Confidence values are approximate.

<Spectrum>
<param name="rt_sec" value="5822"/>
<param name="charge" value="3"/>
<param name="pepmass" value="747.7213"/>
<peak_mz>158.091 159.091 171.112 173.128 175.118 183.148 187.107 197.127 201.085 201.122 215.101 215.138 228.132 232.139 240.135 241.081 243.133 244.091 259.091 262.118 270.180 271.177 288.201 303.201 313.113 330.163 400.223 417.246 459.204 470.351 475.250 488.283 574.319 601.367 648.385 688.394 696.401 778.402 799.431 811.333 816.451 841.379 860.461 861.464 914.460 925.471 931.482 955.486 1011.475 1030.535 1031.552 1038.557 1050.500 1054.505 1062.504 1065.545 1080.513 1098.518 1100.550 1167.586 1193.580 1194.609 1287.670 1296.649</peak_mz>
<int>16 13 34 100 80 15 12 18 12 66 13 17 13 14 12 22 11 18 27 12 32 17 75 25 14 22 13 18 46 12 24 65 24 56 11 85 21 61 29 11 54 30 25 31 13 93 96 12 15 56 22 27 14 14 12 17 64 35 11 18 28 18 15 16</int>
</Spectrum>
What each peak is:
| m/z | ion |
|---|---|
| 158.091 | y1-NH3 |
| 171.112 | b2 |
| 173.128 | internal-SI-CO |
| 175.118 | y1 |
| 187.107 | internal-VD-CO |
| 197.127 | internal-TL-H2O |
| 201.085 | internal-AE |
| 201.122 | internal-SI |
| 215.101 | internal-VD |
| 215.138 | internal-TL |
| 243.133 | internal-EL |
| 244.091 | internal-DQ |
| 270.180 | b3 |
| 271.177 | y2-NH3 |
| 288.201 | y2 |
| 400.223 | y3-NH3 |
| 417.246 | y3 |
| 488.283 | y4 |
| 601.367 | y5 |
| 688.394 | y6 |
| 799.431 | y7-NH3 |
| 816.451 | y7 |
| 841.379 | b8 |
| 914.460 | y8-NH3 |
| 931.482 | y8 |
| 1011.475 | b10 |
| 1030.535 | y9 |
| 1080.513 | b11-H2O |
| 1098.518 | b11 |
| 1193.580 | b12-H2O |
| 1287.670 | y12 |
Proposed peptide: GIVMSDHTLGSIVDQSIAELR (0.99)
Molecular formula: C95H161N27O33S | Error: -2.2 ppm | Bonds covered: 15 of 20 | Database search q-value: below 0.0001 | Species: Nitrospira moscoviensis | Precursor neutral mass: 2240.142 Da

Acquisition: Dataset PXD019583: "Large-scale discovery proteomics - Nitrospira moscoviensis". The analysed material came from Nitrospira moscoviensis. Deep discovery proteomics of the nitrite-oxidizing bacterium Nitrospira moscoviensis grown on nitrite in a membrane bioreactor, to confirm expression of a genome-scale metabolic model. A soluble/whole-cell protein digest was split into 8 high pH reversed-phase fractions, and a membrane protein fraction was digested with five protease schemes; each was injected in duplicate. Enzyme: trypsin. What were the spectra measured on? Q Exactive.